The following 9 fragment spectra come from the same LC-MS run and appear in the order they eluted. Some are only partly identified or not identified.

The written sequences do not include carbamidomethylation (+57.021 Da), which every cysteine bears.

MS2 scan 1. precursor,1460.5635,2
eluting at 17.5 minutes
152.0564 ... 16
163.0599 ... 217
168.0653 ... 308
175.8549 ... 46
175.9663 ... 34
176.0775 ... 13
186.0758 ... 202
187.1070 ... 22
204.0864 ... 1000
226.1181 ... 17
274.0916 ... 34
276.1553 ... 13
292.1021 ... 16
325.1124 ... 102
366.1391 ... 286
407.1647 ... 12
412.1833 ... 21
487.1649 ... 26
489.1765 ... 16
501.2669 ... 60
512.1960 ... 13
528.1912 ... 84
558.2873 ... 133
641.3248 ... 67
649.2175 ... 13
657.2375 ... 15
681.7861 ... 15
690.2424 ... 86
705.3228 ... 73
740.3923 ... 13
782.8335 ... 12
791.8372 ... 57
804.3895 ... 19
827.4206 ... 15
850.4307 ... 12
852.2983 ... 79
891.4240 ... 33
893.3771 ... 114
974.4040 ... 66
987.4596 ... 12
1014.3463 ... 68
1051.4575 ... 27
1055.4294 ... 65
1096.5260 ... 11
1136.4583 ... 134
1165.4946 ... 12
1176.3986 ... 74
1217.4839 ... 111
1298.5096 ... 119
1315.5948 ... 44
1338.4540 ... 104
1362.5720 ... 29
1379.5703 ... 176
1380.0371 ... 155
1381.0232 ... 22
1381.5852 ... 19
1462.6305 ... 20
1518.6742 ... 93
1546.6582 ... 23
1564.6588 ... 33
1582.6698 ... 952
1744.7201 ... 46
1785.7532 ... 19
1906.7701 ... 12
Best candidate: DVNCSVM(ox)GPQEK with an N-glycan of about 1541 Da, composition not settled (90%)
Fragment assignments:
- HexNAc, 204.09
- Y1+, 1582.67
- HexNAc-2H2O, 168.07
- HexHexNAc, 366.14
- HexNAc-H2O, 186.08
- Y5++, 1136.46
- y5+, 558.29
- Y2++, 893.38
- Hex2HexNAc, 528.19
- y6+, 705.32
- y6-CH4SO+, 641.32
- Y3++, 974.40
- Y4++, 1055.43
- y4+, 501.27
- Y1++, 791.84
- y8+, 891.42
- y9+, 1051.46
- a2+, 187.11
- internal GPQE, 412.18
- Y2+, 1785.75
- y7+, 804.39
- internal PQ, 226.12
- b4+, 489.18
- y8-CH4SO+, 827.42
- y7-CH4SO+, 740.39
- y2+, 276.16
- y10+, 1165.49
- y9-CH4SO+, 987.46

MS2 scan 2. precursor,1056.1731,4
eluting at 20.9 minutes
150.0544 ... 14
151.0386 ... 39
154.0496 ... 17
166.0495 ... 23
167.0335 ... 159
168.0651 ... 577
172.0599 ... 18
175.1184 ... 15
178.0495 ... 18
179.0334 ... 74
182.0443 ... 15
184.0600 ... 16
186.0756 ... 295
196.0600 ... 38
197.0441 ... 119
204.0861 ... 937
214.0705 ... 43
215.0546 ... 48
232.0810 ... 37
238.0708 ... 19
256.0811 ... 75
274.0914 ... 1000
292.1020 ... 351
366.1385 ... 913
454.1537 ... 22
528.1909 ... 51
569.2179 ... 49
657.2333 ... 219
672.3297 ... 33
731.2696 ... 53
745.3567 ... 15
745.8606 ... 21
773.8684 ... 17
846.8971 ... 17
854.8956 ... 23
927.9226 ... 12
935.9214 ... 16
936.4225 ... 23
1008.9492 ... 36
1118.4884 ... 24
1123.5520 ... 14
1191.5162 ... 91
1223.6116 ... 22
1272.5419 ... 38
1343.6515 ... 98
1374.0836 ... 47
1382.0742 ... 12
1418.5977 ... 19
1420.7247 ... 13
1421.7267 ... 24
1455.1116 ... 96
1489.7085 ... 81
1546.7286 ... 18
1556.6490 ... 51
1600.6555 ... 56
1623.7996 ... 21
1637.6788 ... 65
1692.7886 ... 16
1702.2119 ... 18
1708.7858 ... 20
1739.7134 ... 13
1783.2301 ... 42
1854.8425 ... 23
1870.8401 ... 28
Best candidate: no confident match

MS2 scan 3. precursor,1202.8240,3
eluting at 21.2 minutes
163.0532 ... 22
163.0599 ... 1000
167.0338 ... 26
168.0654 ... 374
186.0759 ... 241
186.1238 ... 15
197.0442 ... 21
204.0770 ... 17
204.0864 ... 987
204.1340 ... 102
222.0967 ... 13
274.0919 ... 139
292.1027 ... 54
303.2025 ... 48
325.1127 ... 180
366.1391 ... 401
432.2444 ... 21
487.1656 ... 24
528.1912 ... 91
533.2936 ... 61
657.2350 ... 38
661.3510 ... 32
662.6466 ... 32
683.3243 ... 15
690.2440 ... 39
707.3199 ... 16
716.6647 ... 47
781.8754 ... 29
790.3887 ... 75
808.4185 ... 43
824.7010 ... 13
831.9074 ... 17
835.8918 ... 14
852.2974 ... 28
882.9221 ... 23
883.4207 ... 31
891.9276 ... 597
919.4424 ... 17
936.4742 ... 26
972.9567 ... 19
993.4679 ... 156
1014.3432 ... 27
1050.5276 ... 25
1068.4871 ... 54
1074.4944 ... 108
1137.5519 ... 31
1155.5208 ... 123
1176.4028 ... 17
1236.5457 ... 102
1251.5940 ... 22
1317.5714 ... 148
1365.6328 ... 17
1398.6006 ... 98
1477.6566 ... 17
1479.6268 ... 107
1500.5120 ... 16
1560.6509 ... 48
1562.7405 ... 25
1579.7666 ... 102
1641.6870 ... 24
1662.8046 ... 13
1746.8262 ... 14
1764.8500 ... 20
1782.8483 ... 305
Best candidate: LTNNSNQFQTEVGK carrying about 2027 Da of N-glycan of unsettled composition (90%)
Fragment assignments:
- HexNAc, 204.09
- Y1++, 891.93
- HexHexNAc, 366.14
- HexNAc-2H2O, 168.07
- Y1+, 1782.85
- HexNAc-H2O, 186.08
- Y2++, 993.47
- Y4++, 1155.52
- Y3++, 1074.49
- y2+, 204.13
- Y5++, 1236.55
- Y0+, 1579.77
- Hex2HexNAc, 528.19
- Y0++, 790.39
- y5+, 533.29
- y3+, 303.20
- Y3+++, 716.66
- y7+, 808.42
- y6+, 661.35
- Y2+++, 662.65
- y10+, 1137.55
- y8+, 936.47
- y9+, 1050.53
- y11+, 1251.59
- y4+, 432.24
- y12+, 1365.63
- y12++, 683.32
- y2-H2O+, 186.12
- Y5+++, 824.70

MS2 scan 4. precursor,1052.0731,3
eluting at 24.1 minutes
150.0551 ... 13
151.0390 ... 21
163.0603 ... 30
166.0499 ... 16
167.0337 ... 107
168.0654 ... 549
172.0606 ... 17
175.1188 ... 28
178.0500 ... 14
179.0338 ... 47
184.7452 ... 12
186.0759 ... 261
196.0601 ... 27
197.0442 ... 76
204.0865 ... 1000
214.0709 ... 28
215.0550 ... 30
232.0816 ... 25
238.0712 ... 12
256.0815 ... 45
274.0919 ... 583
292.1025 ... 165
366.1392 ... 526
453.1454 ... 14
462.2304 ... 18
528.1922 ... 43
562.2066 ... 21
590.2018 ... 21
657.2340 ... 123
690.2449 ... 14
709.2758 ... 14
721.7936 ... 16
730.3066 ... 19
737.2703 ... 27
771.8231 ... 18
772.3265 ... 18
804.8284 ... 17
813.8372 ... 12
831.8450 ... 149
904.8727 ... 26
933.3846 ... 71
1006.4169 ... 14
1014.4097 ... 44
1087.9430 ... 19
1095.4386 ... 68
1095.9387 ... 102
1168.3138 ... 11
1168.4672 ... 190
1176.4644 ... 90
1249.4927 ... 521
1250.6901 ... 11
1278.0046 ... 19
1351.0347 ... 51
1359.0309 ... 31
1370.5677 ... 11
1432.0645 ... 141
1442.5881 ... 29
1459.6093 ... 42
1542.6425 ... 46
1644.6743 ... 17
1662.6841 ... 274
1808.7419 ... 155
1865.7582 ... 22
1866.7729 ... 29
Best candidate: YECHFFN(HexNAc3Hex4Fuc1NeuAc1)GTER (90%)
Fragment assignments:
- HexNAc, 204.09
- NeuAc-H2O, 274.09
- HexNAc-2H2O, 168.07
- HexHexNAc, 366.14
- Y1+, 1662.68
- HexNAc-H2O, 186.08
- NeuAc, 292.10
- Y1+Fuc+, 1808.74
- Y1++, 831.85
- HexHexNAcNeuAc, 657.23
- Y4++ isotope, 1095.94
- Y5++, 1176.46
- Y2++, 933.38
- Y4++, 1095.44
- Y3++, 1014.41
- Hex2HexNAc, 528.19
- Y0+, 1459.61
- Y2+ isotope, 1866.77
- y1+, 175.12
- b5+, 737.27
- Y1+Fuc++, 904.87
- Y2+, 1865.76
- a4+, 562.21
- b4+, 590.20
- Y0++, 730.31
- y4+, 462.23
- Y2+Fuc++, 1006.42
- a5+, 709.28
- b3+, 453.15

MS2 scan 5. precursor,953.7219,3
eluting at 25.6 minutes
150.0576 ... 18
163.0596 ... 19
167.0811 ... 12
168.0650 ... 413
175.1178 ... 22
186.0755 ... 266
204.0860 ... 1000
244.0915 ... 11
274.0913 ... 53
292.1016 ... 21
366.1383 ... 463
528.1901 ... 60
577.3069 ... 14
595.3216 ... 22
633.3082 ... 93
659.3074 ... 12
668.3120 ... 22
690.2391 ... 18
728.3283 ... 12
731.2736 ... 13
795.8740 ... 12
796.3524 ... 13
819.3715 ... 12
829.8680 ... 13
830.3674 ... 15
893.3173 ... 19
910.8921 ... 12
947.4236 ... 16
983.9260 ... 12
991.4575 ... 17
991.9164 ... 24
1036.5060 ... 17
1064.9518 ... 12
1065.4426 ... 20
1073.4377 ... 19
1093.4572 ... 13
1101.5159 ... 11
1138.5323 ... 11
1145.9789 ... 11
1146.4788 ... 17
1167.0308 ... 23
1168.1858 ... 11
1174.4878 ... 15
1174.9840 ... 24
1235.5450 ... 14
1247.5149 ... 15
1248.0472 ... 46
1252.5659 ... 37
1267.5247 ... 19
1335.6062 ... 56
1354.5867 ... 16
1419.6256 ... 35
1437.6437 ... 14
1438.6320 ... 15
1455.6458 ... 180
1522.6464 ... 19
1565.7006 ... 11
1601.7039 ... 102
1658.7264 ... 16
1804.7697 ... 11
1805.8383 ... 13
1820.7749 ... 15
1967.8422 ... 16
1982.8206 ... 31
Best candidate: NFTAADWGQSR with an N-glycan of about 1607 Da, composition not settled (90%)
Fragment assignments:
- HexNAc, 204.09
- HexHexNAc, 366.14
- HexNAc-2H2O, 168.07
- HexNAc-H2O, 186.08
- Y1+, 1455.65
- Y1+Fuc+, 1601.70
- y5+, 633.31
- Hex2HexNAc, 528.19
- Y0+, 1252.57
- Y4+, 1982.82
- Y4++, 991.92
- y1+, 175.12
- y9+, 991.46
- Y2+, 1658.73
- Y3+, 1820.77
- Y2++ isotope, 830.37
- Y2++, 829.87
- Y3++, 910.89
- y7+, 819.37
- Y1++, 728.33
- Y2+Fuc+, 1804.77
- y10+, 1138.53

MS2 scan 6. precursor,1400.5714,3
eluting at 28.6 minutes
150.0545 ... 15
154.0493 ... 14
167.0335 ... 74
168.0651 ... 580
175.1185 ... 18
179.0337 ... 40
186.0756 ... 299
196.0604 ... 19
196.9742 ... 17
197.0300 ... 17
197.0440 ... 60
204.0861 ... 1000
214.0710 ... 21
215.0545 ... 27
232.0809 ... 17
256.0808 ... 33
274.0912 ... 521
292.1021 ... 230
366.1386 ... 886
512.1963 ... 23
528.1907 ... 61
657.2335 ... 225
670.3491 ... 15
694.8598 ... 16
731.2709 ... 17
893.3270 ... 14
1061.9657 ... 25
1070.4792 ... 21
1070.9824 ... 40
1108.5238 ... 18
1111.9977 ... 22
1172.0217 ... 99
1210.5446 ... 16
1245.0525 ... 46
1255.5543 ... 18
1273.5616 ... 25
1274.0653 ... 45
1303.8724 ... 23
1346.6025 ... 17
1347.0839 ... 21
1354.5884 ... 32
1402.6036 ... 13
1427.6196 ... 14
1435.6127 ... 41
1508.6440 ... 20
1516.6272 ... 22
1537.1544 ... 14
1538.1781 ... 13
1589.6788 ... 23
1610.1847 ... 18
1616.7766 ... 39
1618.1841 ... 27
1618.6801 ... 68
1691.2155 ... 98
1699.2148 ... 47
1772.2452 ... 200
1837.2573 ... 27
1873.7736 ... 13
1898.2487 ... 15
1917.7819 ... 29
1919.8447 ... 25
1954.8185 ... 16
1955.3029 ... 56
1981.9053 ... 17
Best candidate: no reliable match

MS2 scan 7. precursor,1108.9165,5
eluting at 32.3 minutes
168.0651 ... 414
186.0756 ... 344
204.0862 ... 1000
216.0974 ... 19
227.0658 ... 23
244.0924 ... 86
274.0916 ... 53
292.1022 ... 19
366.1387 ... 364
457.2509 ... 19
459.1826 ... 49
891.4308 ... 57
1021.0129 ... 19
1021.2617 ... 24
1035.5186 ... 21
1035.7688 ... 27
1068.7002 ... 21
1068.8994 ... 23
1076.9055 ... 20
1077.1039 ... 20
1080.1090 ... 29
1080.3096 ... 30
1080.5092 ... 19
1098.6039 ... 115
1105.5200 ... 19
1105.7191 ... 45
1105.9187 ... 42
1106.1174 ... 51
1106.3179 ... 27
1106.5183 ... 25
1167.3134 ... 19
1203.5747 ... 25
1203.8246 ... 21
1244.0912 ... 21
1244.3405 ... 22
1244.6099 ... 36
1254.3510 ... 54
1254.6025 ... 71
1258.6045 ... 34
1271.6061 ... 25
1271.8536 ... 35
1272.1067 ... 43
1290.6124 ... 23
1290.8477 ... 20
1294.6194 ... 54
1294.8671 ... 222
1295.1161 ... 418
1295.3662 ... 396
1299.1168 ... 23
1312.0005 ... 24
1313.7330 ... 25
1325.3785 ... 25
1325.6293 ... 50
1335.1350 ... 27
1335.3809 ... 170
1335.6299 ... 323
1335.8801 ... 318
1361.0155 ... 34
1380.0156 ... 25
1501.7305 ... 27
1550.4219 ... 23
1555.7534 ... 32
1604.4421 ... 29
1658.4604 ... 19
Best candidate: none found

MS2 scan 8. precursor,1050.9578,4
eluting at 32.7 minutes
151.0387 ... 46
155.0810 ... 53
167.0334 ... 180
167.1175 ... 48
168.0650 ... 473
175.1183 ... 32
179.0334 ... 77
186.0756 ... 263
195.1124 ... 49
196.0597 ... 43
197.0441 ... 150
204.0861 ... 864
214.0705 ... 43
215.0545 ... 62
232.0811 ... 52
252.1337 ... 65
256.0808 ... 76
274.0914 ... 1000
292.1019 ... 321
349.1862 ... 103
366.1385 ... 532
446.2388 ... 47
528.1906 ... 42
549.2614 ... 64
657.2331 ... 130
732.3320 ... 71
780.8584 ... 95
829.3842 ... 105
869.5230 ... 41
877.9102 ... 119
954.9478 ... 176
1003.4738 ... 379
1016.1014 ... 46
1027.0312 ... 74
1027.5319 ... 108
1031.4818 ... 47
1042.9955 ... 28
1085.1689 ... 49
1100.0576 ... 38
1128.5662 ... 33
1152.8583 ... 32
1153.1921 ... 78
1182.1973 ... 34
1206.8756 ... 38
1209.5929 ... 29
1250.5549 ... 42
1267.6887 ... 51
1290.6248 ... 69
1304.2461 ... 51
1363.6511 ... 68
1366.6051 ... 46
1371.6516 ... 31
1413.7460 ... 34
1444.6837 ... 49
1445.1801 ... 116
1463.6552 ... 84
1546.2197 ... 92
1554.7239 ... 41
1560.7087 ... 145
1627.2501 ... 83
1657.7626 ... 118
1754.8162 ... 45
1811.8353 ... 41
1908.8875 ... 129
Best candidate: not identified

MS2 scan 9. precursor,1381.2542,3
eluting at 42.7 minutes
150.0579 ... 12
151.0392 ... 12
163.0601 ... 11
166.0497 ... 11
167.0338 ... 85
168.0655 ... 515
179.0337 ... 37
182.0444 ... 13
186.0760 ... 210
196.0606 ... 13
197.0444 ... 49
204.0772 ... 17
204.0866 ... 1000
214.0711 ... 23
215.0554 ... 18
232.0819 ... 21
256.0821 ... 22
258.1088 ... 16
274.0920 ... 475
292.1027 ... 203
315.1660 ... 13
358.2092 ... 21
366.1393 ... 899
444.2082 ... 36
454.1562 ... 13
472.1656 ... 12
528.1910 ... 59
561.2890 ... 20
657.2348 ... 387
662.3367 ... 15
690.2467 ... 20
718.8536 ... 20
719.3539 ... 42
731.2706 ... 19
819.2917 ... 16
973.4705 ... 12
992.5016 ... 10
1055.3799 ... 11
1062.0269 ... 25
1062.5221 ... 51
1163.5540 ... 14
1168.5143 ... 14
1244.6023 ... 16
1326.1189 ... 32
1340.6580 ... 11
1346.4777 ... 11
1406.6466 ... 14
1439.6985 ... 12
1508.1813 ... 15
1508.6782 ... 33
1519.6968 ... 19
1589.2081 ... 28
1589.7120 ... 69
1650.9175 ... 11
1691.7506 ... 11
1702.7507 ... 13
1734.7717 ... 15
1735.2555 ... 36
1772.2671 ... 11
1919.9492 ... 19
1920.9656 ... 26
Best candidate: SVQEIQATFFYFTPNK plus an N-glycan near 2222 Da; its composition is open (90%)
Fragment assignments:
- HexNAc, 204.09
- HexHexNAc, 366.14
- HexNAc-2H2O, 168.07
- NeuAc-H2O, 274.09
- HexHexNAcNeuAc, 657.23
- HexNAc-H2O, 186.08
- NeuAc, 292.10
- Hex2HexNAc, 528.19
- Y1++ isotope, 1062.52
- b4+, 444.21
- Y0+ isotope, 1920.97
- Y1++, 1062.03
- y3+, 358.21
- Y0+, 1919.95
- internal QE, 258.11
- Y3++, 1244.60
- Y2++, 1163.55
- Y5++, 1406.65
- b3+, 315.17

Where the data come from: Enzyme used for proteolysis: trypsin. Fragmentation mode: HCD.